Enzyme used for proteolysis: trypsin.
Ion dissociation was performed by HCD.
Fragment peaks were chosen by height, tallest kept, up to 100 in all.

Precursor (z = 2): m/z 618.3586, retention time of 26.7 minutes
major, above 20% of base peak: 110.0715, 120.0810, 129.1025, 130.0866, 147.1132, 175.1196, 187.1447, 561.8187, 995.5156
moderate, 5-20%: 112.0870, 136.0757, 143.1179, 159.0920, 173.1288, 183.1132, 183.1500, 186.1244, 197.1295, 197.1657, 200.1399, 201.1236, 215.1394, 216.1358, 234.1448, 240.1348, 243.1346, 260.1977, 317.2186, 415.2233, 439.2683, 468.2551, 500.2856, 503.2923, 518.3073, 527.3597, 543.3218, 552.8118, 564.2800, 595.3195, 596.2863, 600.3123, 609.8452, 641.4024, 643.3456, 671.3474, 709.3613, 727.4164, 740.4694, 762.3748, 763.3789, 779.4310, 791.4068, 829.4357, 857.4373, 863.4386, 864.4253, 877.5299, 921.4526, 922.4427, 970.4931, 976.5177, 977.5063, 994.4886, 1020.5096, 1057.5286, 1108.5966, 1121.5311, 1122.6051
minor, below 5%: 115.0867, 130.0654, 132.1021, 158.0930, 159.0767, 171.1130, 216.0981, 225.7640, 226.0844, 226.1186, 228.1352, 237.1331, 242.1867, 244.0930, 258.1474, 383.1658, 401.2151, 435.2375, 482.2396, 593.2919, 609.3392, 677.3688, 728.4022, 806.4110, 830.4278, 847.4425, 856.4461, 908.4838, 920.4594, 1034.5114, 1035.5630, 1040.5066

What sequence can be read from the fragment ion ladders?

With m/z 618.3586 and charge 2+, the precursor has a neutral mass of 1234.703 Da.

y ladder, read from the C-terminal end, beginning with water plus a proton (19.018):
y1 147.1132: +128.0954 = K
y2 260.1977: +113.0845 = L/I
y3 317.2186: +57.0209 = G
y5 527.3597: +210.1411 = a mass that would fit L/I + P
y6 641.4024: +114.0427 = N
y7 740.4694: +99.0670 = V
y8 877.5299: +137.0605 = H
From the end of the y ladder to the whole peptide (MH+): 358.18 = an unassigned stretch

The b ions, taken from the N-terminus, build up from a proton (1.007):
b2 201.1236: +200.1163 = a mass that would fit L/I + S, or T + V
b3 258.1474: +57.0238 = G
b ion 595.3195: +337.1721 = an unassigned stretch
b ion 709.3613: +114.0418 = N
b ion 806.4110: +97.0497 = P
b ion 976.5177: +170.1067 = a mass that would fit A + V, or G + L/I
What remains between the final b ion and the whole peptide (MH+, less water)? 241.18 = a mass that would fit K + L/I

Given the precursor mass, the b ion at 258.1474 and the y ion at 877.5299 break bonds that are 101.04 apart: T
Given the precursor mass, the b ion at 806.4110 and the y ion at 317.2186 break bonds that are 113.09 apart: L/I

Together the steps give [200.1163 Da]GTHVNPLGLK, with each open stretch written as its mass. L = Leu or Ile.

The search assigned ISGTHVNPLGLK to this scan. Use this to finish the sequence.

200.1163: IS, 200.116 by calculation
The whole peptide comes to 1234.703 Da, against 1234.703 measured.

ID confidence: very high, 99%
Fragment assignments: imm. H 110.0715, y1-H2O 129.1025, y1-NH3 130.0866, y1 147.1132, a2 173.1288, b2-H2O 183.1132, b2 201.1236, b3-H2O 240.1348, y2-H2O 242.1867, b3 258.1474, y2 260.1977, y3 317.2186, int. SGTH 383.1658, y8^2+ 439.2683, y10^2+ 518.3073, y5 527.3597, y11-H2O^2+ 552.8118, y11^2+ 561.8187, b6 595.3195, parent-NH3^2+ 609.8452, y6 641.4024, b7 709.3613, y7 740.4694, b8 806.4110, y8 877.5299, b10 976.5177, y11 1122.6051